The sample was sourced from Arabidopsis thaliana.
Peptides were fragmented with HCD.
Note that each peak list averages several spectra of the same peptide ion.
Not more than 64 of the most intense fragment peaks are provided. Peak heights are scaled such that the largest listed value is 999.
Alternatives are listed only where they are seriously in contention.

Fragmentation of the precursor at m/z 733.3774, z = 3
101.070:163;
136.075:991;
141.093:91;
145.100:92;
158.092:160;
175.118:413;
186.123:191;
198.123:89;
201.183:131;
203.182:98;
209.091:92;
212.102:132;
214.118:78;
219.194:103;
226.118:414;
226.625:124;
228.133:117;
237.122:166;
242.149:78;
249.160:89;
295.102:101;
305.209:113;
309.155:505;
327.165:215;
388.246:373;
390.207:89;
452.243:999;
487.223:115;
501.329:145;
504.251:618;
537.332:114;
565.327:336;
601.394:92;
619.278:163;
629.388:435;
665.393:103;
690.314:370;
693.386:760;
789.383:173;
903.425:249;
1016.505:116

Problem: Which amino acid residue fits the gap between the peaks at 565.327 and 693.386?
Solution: Delta = 128.059; match: glutamine (Q) (residue mass 128.059).

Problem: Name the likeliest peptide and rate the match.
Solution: {"[+304.2054]-M[+15.9949]IQPQTYLNVADNSGAR": "99%"}

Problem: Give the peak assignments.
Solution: 101.070 immonium Q; 136.075 immonium Y; 158.092 y1-17; 175.118 y1; 186.123 internal NV-28; 198.123 internal QP-28; 214.118 internal NV; 226.118 internal QP; 228.133 internal LN; 242.149 internal IQ; 305.209 cleaved tag; 309.155 internal PQT-18; 327.165 internal PQT; 390.207 y4; 452.243 b1; 487.223 y5-17; 501.329 b2-64; 504.251 y5; 537.332 a2; 565.327 b2; 619.278 y6; 629.388 b3-64; 665.393 a3; 690.314 y7; 693.386 b3; 789.383 y8; 903.425 y9; 1016.505 y10

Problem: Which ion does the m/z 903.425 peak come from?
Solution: The signal at m/z 903.425 corresponds to y9, namely the last 9 residues (NVADNSGAR), charge 1+.

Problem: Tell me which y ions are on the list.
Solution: y1, y4, y5, y6, y7, y8, y9 and y10.

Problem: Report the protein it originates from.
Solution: Large ribosomal subunit protein uL14c (rpl14, P56792), residues 1 to 17.